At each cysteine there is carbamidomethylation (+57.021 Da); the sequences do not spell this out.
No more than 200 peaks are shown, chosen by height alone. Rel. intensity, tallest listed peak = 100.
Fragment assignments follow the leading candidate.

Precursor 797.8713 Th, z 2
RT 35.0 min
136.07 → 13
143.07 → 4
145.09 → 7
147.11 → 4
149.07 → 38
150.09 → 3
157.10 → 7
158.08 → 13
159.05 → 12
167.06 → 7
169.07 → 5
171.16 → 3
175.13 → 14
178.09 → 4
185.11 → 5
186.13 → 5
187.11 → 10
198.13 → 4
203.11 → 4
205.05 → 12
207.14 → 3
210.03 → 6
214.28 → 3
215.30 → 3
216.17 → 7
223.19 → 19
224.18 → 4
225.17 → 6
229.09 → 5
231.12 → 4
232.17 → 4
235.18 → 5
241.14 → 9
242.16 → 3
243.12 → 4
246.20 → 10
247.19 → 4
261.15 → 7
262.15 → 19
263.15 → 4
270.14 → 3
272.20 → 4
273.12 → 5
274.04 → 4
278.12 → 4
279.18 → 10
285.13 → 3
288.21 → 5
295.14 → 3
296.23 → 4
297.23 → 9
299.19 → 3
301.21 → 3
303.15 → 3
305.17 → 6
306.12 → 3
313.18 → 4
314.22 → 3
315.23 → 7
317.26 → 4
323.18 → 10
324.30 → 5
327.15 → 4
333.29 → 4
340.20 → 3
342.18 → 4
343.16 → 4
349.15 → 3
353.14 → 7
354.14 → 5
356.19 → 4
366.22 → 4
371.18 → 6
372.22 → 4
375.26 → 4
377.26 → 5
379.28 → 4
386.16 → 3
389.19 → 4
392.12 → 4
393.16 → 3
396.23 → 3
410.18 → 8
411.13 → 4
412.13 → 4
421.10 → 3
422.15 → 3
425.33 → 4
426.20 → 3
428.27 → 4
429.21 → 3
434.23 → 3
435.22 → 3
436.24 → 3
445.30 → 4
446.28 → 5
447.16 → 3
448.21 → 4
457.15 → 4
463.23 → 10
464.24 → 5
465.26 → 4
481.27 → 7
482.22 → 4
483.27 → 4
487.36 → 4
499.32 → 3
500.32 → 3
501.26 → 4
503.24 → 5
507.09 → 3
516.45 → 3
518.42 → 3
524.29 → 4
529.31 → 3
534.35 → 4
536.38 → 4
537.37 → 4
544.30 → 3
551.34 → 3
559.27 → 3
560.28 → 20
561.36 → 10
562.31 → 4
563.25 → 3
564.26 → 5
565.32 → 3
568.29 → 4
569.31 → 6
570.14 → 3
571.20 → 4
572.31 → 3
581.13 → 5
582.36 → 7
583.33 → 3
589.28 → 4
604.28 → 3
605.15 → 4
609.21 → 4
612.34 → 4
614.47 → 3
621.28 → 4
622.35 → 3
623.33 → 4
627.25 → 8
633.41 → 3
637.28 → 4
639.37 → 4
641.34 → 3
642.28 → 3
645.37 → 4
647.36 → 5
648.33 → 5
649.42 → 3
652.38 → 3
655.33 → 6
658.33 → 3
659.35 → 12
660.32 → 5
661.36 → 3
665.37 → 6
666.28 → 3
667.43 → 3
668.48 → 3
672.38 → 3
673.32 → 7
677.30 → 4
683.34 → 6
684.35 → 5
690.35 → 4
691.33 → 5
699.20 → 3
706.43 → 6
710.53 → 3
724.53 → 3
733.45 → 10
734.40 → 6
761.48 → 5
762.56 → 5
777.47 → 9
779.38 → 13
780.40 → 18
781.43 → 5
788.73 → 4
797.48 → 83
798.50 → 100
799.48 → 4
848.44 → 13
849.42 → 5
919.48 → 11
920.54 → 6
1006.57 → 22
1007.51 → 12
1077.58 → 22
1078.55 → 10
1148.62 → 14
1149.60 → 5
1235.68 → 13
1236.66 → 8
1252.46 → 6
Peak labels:
175.13  y1
262.15  y2
377.26  y3
448.21  y4
690.35  y6
777.47  y7
848.44  y8
919.48  y9
1006.57  y10
1077.58  y11
1148.62  y12
1235.68  y13
145.09  b2
232.17  b3
589.28  b7
342.18  b4-H2O
501.26  b6-NH3
658.33  b8-H2O
659.35  b8-NH3
561.36  y5 or a7
660.32  b8-NH3 isotope
849.42  y8 isotope
920.54  y9 isotope
1007.51  y10 isotope
1078.55  y11 isotope
1149.60  y12 isotope
1236.66  y13 isotope
Possible identities:
1. SGSQSAASAASELADSR (0.99)
PTMs: none
Chemical formula: C61H103N21O29
Calculated mass: 1593.7231 Da
Share of listed intensity explained: 19%
Bonds covered: 14 of 16
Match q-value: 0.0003
Protein: Amino acid transporter, putative (Tb08.28A12.320, Q57WK0)
Residues: 4-20
Protein's organism: Trypanosoma brucei
Order taken from the database: S1-G2, E12-L13

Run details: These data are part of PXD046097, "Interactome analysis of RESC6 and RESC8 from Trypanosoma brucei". The sample was prepared from Trypanosoma brucei. Conditions of this sample: strain: procyclic form 29-13; material: mitochondrial extract; extract: streptavidin pulldown of biotinylated proteins; genotype: RESC6-TurboID, RESC14 RNAi. The protease used was trypsin. Instrument used: Orbitrap Fusion Lumos. Fragmentation used: HCD. Expect fragment mass errors of up to 0.5 m/z.